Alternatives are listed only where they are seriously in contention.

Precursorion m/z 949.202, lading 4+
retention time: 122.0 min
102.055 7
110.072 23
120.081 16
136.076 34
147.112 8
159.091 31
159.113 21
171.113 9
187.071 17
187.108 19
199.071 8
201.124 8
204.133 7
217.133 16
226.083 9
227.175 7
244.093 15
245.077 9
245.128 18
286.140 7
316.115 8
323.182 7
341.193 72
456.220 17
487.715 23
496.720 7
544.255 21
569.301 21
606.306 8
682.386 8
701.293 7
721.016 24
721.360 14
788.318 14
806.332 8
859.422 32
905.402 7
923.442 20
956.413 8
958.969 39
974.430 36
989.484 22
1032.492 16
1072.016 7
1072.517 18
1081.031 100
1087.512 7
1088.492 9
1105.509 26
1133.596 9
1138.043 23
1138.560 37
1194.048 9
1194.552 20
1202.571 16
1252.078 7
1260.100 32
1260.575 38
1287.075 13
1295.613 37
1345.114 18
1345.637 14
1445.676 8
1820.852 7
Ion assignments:
- 147.112: y1
- 204.133: y2
- 341.193: y3
- 456.220: y4
- 569.301: y5
- 682.386: y6
- 989.484: y8
- 859.422: y15 2+
- 923.442: y16 2+
- 958.969: y17 2+
- 1032.492: y18 2+
- 1081.031: y19 2+
- 721.016: y19 3+
- 1138.043: y20 2+
- 1202.571: y21 2+
- 1260.100: y22 2+
- 1295.613: y23 2+
- 1345.114: y24 2+
- 187.108: b2
- 806.332: b9
- 905.402: b10
- 1105.509: b12
- 1345.637: b27 2+
- 323.182: y3-H2O
- 544.255: y9-NH3 2+
- 1072.016: y19-H2O 2+
- 1072.517: y19-NH3 2+
- 1194.048: y21-NH3 2+
- 1287.075: y23-NH3 2+
- 701.293: b8-H2O
- 788.318: b9-H2O
- 974.430: b11-H2O
- 1087.512: b12-H2O
- 1088.492: b12-NH3
- 159.113: a2
- 171.113: int. VA
- 187.071: int. AD
- 201.124: int. SL
- 217.133: int. PF-CO
- 226.083: int. EN-H2O
- 227.175: int. IL
- 244.093: int. EN
- 245.077: int. DE
- 245.128: int. PF
- 286.140: int. VAD
- 316.115: int. ADE
- 102.055: imm E
- 110.072: imm H
- 120.081: imm F
- 1194.552: y21-NH3 2+ M+1
ID: VSN[Deamidated]GAGTMSVSLVADENPFAQGALRSEDC[Carbamidomethyl]FILDHGK
Est. probability: 0.90
Molecular formula: C161H253N45O57S2
Cleavages seen: 21 of 35
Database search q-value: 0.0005
Source protein: Gelsolin (GSN, Q3SX14)
Taxon: Bos taurus

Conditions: Species listed for the study: Homo sapiens and Mus musculus. Conditions of this sample: material: exosomes from cell culture supernatant; extract: sequential ultracentrifugation, tryptic digest. enzyme=trypsin. How were the ions fragmented? By HCD.